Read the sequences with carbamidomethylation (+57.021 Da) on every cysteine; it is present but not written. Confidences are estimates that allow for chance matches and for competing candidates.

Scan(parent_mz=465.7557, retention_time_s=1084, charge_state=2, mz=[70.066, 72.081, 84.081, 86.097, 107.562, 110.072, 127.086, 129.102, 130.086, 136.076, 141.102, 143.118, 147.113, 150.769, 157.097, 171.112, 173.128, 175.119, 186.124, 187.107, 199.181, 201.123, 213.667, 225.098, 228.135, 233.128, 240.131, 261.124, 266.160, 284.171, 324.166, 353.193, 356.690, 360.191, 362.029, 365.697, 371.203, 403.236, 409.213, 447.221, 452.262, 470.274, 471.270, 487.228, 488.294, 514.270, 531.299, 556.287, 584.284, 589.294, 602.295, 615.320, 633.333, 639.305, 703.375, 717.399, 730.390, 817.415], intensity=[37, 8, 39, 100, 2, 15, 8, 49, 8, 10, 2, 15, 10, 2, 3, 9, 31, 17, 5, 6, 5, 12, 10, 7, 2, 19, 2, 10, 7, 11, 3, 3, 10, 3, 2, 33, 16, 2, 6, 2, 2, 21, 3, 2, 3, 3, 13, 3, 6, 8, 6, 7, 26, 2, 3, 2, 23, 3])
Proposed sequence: ISPYVSHK (99%)
Modifications: none
Share of listed intensity explained: 81%
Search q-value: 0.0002
Protein match: Pyruvate carboxylase (DPMN_097245, A0A9D4LCL5)
Residues: 610-617
Organism: Dreissena polymorpha
Peak labels:
| m/z | ion |
|---|---|
| 70.07 | immonium P |
| 72.08 | immonium V |
| 84.08 | immonium K-NH3 |
| 86.10 | immonium L/I |
| 110.07 | immonium H |
| 129.10 | y1-H2O |
| 130.09 | y1-NH3 |
| 136.08 | immonium Y |
| 147.11 | y1 |
| 173.13 | a2 |
| 187.11 | internal-VS |
| 201.12 | b2 |
| 225.10 | internal-SH |
| 233.13 | internal-PY-CO |
| 261.12 | internal-PY |
| 266.16 | y2-H2O |
| 284.17 | y2 |
| 324.17 | internal-VSH |
| 353.19 | y3-H2O |
| 356.69 | y6-H2O²⁺ |
| 360.19 | internal-PYV |
| 365.70 | y6²⁺ |
| 371.20 | y3 |
| 409.21 | y7²⁺ |
| 447.22 | internal-SPYV |
| 452.26 | y4-H2O |
| 470.27 | y4 |
| 487.23 | internal-YVSH |
| 584.28 | internal-PYVSH |
| 615.32 | y5-H2O |
| 633.33 | y5 |
| 730.39 | y6 |
| 817.42 | y7 |

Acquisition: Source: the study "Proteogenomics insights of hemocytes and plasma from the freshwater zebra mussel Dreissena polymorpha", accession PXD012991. Organism of origin: Dreissena polymorpha. The proteins were cleaved with trypsin. The data come from Q Exactive.